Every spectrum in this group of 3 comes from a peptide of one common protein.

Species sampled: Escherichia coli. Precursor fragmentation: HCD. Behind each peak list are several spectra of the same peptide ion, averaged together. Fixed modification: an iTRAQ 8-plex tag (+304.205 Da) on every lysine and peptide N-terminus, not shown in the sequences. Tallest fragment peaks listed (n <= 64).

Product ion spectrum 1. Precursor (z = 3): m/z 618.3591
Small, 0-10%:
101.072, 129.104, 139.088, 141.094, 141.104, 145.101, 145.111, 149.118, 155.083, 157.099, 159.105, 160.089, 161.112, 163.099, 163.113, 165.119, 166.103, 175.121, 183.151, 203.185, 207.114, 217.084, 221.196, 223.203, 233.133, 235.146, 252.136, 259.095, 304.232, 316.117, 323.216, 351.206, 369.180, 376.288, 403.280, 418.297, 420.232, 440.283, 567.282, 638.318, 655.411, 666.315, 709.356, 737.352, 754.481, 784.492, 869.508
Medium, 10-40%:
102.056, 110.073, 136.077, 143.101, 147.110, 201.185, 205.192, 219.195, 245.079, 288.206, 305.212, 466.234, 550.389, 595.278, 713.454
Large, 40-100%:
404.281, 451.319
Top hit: VPPGVDEAAYVK
Probability correct: 99%
Other possibilities: -
Identified fragments: 102.056 imm. E, 136.077 imm. Y, 252.136 int. PPG, 305.212 whole tag, 316.117 int. DEA, 351.206 int. PPGV, 369.180 int. PGVD, 376.288 a1, 404.281 b1, 451.319 y1, 466.234 int. PPGVD, 550.389 y2, 595.278 int. PPGVDE, 655.411 b4, 713.454 y3, 754.481 b5, 784.492 y4, 869.508 b6

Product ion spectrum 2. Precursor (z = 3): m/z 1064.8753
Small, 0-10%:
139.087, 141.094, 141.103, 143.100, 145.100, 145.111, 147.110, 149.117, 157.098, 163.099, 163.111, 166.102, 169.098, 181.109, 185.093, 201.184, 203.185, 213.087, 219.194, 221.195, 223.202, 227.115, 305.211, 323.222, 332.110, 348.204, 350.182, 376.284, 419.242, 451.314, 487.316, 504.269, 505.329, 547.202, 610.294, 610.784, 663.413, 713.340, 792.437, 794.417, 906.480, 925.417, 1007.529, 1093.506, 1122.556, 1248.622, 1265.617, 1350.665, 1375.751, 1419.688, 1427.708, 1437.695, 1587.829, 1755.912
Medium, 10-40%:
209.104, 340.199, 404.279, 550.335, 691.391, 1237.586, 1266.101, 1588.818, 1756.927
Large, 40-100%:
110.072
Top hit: VTGETNTDDLSPAPDAWSRPDIPLHAL
Probability correct: 99%
Other possibilities: -
Identified fragments: 110.072 imm. H, 141.103 int. PA-CO, 157.098 int. SP-CO, 169.098 int. PA, 181.109 int. HA-CO, 185.093 int. SP, 209.104 int. HA, 213.087 int. PD, 305.211 whole tag, 332.110 int. TDD, 340.199 y3, 348.204 int. PLH, 376.284 a1, 404.279 b1, 419.242 int. PLHA, 487.316 b2-H2O, 505.329 b2, 550.335 y5, 663.413 y6, 691.391 b4, 713.340 int. PDAWSR, 792.437 b5, 794.417 y14^2, 906.480 b6, 1007.529 b7, 1122.556 b8, 1237.586 b9, 1265.617 b21^2, 1266.101 b21^2 13C, 1350.665 b10, 1375.751 y12, 1419.688 b11-H2O, 1437.695 b11, 1587.829 y14, 1588.818 y14 13C, 1755.912 y16, 1756.927 y16 13C

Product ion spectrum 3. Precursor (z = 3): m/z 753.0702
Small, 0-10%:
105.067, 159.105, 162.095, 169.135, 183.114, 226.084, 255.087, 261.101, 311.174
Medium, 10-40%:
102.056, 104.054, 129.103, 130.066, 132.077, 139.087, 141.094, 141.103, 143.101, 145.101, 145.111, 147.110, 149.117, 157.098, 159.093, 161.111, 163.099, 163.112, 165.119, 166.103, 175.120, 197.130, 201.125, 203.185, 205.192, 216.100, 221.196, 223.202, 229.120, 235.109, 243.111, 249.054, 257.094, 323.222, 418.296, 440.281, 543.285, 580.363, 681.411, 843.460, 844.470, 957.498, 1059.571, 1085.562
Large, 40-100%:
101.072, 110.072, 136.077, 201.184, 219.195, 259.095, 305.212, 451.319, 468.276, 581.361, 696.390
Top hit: YLN(+0.98)FNQLSQYTEK
Probability correct: 99%
Other possibilities: -
Identified fragments: 101.072 imm. Q, 102.056 imm. E, 136.077 imm. Y, 305.212 whole tag, 440.281 a1, 451.319 y1, 468.276 b1, 580.363 y2, 581.361 b2, 681.411 y3, 696.390 b3, 843.460 b4, 844.470 y4, 957.498 b5, 1059.571 y6, 1085.562 b6

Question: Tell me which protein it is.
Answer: Aconitate hydratase B (acnB, P36683).

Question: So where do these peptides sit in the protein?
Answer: VPPGVDEAAYVK (53-64), VTGETNTDDLSPAPDAWSRPDIPLHAL (173-199), YLNFNQLSQYTEK (843-855).

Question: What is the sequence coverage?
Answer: The protein has 865 residues and they cover 52 of them (6%).